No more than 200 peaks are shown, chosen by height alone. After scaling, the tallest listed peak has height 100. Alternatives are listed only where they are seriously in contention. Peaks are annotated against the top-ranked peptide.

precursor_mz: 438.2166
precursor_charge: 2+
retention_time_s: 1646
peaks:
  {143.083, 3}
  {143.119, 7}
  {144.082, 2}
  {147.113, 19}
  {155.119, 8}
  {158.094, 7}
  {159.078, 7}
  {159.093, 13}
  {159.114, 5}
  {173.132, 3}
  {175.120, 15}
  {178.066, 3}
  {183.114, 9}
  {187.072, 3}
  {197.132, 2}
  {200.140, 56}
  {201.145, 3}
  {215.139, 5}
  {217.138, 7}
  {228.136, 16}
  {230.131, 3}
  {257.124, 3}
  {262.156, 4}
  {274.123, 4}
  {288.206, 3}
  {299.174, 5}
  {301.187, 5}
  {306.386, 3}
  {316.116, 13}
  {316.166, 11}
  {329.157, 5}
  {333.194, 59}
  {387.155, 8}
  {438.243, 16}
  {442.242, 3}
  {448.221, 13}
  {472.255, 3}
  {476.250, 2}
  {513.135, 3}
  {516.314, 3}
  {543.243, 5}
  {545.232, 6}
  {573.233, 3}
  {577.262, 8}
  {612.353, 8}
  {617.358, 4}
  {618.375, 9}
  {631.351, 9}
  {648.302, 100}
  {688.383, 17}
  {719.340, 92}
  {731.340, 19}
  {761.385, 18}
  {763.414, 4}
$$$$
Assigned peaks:
ion	m/z
y1 +K	147.113
y2 +W	333.194
y3 +D	448.221
y4 +E	577.262
y5 +A	648.302
y6 +A	719.340
b2 +(+57.02)-VA	228.136
b3 +A	299.174
b5 +ED	543.243
y2-NH3	316.166
a2	200.140
internal-AA	143.083
internal-AED	316.116
internal-AAED	387.155
imm(W)	159.093
a2 M+1	201.145
Matches:
1. (+57.02)-VAAEDWK (confidence 85%)
Molecular formula: C39H58N10O13; Precursor mass error: +0.2 ppm; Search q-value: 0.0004; Measured neutral mass: 874.419 Da

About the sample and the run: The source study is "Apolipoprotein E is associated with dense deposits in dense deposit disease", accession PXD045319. Sample from Homo sapiens. Sample conditions: material: laser-microdissected glomeruli (FFPE kidney biopsy); clinical group: dense deposit disease. Digested with trypsin.